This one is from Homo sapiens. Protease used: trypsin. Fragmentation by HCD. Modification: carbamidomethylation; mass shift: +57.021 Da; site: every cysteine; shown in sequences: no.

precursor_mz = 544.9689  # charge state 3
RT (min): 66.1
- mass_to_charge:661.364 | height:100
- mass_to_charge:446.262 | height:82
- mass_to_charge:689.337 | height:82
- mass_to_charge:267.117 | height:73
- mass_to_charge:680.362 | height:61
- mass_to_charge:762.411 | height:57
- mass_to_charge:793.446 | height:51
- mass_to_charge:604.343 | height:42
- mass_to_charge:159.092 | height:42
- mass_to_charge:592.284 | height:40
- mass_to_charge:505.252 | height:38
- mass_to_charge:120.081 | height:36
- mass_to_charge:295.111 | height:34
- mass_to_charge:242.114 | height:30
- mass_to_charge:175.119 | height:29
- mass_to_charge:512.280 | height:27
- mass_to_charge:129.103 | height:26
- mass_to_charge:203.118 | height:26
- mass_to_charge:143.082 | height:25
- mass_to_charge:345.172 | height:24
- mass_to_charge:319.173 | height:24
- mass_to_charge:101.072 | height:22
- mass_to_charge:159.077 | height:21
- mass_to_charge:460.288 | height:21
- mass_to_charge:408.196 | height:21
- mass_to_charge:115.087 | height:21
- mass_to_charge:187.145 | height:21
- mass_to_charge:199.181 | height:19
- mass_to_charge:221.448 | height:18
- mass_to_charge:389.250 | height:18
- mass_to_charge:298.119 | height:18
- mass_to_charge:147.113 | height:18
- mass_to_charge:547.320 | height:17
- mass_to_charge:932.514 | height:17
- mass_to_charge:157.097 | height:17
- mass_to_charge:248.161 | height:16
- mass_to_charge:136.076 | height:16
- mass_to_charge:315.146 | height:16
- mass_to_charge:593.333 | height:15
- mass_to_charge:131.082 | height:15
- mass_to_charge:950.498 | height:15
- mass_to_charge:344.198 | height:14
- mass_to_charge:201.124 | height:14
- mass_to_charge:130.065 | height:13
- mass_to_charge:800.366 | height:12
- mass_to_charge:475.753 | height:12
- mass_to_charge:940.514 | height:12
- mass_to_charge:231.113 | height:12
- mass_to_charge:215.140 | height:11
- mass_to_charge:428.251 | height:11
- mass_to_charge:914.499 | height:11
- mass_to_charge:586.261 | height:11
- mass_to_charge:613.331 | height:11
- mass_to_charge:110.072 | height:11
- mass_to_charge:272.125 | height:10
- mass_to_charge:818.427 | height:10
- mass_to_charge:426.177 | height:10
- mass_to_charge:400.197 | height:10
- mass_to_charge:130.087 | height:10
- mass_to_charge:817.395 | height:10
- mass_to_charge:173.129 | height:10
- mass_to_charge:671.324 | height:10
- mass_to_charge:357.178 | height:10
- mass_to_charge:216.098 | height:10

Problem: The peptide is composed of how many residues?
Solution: Length: 17 residues.

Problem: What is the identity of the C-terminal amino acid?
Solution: Arginine, symbol R.

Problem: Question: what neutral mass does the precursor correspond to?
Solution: The calculation (m/z − 1.00728) × 3 returns 1631.885 Da.

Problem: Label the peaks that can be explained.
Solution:
y1	175.119
y3	389.250
y4	460.288
y5	547.320
y6	604.343
y7	661.364
y8	762.411
y10	932.514
b2	159.077
y10-H2O	914.499
b3-H2O	242.114
a2	131.082
internal TGG	216.098
imm. Q	101.072

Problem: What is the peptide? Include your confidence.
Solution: GTTLQSLGLTGGSATIR
Confidence: firm, 99%
Likely co-fragmented peptide: AAEWQLDQPSWSGR [z=3] - b2 143.082, b3 272.125, y3 319.173, y4 505.252, b5 586.261, y5 592.284, y6 689.337, y7 817.395